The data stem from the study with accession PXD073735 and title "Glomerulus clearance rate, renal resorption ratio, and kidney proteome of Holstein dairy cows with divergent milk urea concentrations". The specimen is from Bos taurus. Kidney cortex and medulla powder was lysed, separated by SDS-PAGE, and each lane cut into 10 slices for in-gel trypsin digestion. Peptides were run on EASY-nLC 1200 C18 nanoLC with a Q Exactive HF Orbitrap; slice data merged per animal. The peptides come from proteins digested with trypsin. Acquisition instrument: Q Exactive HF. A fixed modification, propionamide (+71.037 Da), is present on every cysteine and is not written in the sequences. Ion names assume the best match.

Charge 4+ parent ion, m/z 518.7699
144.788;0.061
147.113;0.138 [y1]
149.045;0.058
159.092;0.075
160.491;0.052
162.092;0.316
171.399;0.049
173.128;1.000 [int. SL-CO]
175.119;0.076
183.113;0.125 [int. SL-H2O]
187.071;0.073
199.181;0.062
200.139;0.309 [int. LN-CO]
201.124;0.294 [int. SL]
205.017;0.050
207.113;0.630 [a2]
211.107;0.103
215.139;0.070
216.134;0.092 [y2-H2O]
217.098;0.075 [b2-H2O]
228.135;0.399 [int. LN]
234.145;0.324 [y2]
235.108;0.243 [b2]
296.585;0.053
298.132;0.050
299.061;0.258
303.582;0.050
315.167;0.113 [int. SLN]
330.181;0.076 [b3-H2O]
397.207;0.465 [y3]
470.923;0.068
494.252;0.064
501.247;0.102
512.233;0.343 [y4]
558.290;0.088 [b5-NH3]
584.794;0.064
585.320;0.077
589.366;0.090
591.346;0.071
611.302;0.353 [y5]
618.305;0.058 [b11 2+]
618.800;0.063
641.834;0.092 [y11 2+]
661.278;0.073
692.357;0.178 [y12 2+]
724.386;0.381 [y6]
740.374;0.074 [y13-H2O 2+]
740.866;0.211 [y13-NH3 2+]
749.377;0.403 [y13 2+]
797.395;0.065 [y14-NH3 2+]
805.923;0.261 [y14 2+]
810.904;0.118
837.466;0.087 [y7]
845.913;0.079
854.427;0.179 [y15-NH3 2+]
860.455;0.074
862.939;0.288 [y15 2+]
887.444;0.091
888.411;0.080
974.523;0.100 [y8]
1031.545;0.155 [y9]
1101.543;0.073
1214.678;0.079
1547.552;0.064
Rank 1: FSLNLNTNHGHILVDYSK
Confidence: 0.99
Calculated mass: 2071.0487 Da
Precursor error: +0.9 ppm
Bond coverage: 15 of 17
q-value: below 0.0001
Source protein: Glucose-6-phosphate isomerase (GPI, Q3ZBD7)
Position in protein: 40-57
Protein's organism: Bos taurus
Observed mass: 2071.050 Da
Order not shown by the fragments: F1-S2, N8-H9